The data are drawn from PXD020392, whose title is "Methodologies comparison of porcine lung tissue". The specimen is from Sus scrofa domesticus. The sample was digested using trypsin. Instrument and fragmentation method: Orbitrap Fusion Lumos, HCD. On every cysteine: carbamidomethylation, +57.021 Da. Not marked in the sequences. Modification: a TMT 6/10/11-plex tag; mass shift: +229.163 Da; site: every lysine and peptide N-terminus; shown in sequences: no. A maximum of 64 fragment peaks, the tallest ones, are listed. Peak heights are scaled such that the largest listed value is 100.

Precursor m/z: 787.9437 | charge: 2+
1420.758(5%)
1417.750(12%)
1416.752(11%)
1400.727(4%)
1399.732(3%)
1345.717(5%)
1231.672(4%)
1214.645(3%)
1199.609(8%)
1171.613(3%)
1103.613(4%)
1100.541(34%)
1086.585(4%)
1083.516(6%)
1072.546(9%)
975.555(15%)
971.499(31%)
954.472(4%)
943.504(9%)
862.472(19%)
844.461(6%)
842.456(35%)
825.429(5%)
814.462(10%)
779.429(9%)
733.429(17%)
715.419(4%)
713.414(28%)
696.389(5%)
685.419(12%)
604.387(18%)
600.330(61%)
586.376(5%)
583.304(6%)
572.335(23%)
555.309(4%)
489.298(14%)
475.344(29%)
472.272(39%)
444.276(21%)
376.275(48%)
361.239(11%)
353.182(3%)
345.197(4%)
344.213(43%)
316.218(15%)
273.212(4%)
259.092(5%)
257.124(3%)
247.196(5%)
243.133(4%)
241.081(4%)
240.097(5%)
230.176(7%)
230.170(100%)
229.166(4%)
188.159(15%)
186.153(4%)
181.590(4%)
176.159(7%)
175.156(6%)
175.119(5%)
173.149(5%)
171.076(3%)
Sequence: NQQLEEEVK (99%)
Mods: only the fixed ones
Elemental formula: C62[13C]8H117N15[15N]2O23
Calculated monoisotopic mass: 1573.8717 Da
Mass error: +0.7 ppm
Bond coverage: 8 of 8
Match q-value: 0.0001
Annotated peaks: y1 = 376.275; y2 = 475.344; y3 = 604.387; y4 = 733.429; y5 = 862.472; y6 = 975.555; y7 = 1103.613; y8 = 1231.672; b1 = 344.213; b2 = 472.272; b3 = 600.330; b4 = 713.414; b5 = 842.456; b6 = 971.499; b7 = 1100.541; b8 = 1199.609; y3-H2O = 586.376; y4-H2O = 715.419; y5-H2O = 844.461; y7-NH3 = 1086.585; y8-NH3 = 1214.645; b3-NH3 = 583.304; b4-NH3 = 696.389; b5-NH3 = 825.429; b6-NH3 = 954.472; b7-NH3 = 1083.516; a1 = 316.218; a2 = 444.276; a3 = 572.335; a4 = 685.419; a5 = 814.462; a6 = 943.504; a7 = 1072.546; a8 = 1171.613; precursor-NH3(2+) = 779.429; internal EE-H2O = 241.081; internal LE = 243.133; internal QQ = 257.124; internal EE = 259.092; tag ion = 230.170